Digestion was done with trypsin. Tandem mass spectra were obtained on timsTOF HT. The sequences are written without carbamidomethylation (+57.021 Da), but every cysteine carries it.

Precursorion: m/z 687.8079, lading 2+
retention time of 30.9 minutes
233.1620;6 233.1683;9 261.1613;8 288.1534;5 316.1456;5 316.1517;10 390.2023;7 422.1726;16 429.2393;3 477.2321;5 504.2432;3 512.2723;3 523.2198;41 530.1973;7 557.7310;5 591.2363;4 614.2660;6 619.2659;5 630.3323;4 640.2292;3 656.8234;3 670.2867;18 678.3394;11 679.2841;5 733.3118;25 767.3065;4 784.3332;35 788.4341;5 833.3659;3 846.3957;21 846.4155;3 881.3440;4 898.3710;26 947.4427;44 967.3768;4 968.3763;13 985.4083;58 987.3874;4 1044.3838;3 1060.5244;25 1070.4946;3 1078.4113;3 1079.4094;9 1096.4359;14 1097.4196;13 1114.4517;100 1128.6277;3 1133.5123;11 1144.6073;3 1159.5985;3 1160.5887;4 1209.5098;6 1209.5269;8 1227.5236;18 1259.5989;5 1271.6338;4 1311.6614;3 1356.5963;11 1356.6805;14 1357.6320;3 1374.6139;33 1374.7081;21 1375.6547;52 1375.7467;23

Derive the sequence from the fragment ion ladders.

Precursor record: m/z 687.8079 | charge 2+ | neutral mass 1373.601 Da.

In the y series, reading runs from the C-terminus and begins at water plus a proton (19.018):
y? 422.1726: +403.1548 = an unresolved gap
y? 523.2198: +101.0472 = T
y? 670.2867: +147.0669 = F
y? 784.3332: +114.0465 = N
y? 898.3710: +114.0378 = N
y? 985.4083: +87.0373 = S
y? 1114.4517: +129.0434 = E
y? 1227.5236: +113.0719 = L/I
Between the last y ion and the whole peptide (MH+): 147.08 = F

b series, N-terminal end first, starting from the mass of a proton (1.007):
b2 261.1613: +260.1540 = a gap (could be F + L/I, in either order)
b3 390.2023: +129.0410 = E
b4 477.2321: +87.0298 = S

Result: FLESNNFT<403.1548>, incomplete where a mass is shown. I and L are not distinguished.

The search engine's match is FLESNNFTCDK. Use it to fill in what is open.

403.1548: C[+57.0215]DK, 403.153 by calculation
Calculated mass 1373.592 Da; observed 1373.601 Da.

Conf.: high, 99%
Ion assignments:
y(3): 422.1726
y(4): 523.2198
y(5): 670.2867
y(6): 784.3332
y(7): 898.3710
y(8): 985.4083
y(9): 1114.4517
y(9) 2+: 557.7310
y(10): 1227.5236
y(10) 2+: 614.2660
b(2): 261.1613
b(3): 390.2023
b(4): 477.2321
y(6)-NH3: 767.3065
y(7)-NH3: 881.3440
y(8)-NH3: 968.3763
y(9)-NH3: 1097.4196
y(10)-H2O: 1209.5269
b(9)-NH3: 1096.4359
a(2): 233.1620
precursor-NH3 2+: 679.2841